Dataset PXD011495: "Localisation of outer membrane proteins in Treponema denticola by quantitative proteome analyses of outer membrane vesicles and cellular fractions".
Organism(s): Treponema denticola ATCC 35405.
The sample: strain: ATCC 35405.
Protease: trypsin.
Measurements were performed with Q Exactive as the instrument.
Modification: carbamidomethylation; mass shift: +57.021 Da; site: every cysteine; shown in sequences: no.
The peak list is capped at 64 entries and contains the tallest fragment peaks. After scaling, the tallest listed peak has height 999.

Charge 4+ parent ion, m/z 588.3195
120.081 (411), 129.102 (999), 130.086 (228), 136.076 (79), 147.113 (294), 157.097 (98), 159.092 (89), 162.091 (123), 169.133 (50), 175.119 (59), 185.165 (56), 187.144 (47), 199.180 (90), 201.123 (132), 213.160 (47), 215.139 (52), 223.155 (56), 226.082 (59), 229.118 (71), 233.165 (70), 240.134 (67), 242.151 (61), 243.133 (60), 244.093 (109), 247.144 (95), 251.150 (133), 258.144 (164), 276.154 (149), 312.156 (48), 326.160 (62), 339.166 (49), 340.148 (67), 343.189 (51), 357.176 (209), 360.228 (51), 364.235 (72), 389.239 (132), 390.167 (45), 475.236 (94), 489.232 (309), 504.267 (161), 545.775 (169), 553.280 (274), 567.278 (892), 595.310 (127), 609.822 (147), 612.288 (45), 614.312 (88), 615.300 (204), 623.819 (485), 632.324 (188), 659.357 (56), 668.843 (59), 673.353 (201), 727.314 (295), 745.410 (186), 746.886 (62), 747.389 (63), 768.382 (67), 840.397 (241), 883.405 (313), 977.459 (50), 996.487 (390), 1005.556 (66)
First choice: GVWRPGDDIHLVFILQDLEK, confident, 99%
Formula: C109H168N28O30
Error: +0.3 ppm
Intensity explained: 72%
Source protein: Alpha-2-macroglobulin family protein (TDE_2137, Q73KT0)
Protein's organism: Treponema denticola
Neutral mass: 2349.249 Da
Order not fixed by the main ion series: G1-V2, W3-D7
Ion assignments: F immonium (120.081), a2 (129.102), y1-NH3 (130.086), y1 (147.113), b2 (157.097), W immonium (159.092), internal LV-CO (185.165), internal DI-CO (201.123), internal LV (213.160), internal LE-CO (215.139), internal IH-CO (223.155), internal DI (229.118), internal LQ (242.151), internal LE (243.133), internal QD (244.093), internal VF (247.144), internal IH (251.150), y2-H2O (258.144), y2 (276.154), internal WR (343.189), internal LQD (357.176), internal LVF (360.228), internal IHL (364.235), y3 (389.239), y4 (504.267), b10++ (567.278), y5-H2O (614.312), y5-NH3 (615.300), b11++ (623.819), y5 (632.324), b12++ (673.353), y6 (745.410), b13++ (746.886), b13++ M+1 (747.389), b7 (768.382), b8 (883.405), b9 (996.487), y8 (1005.556)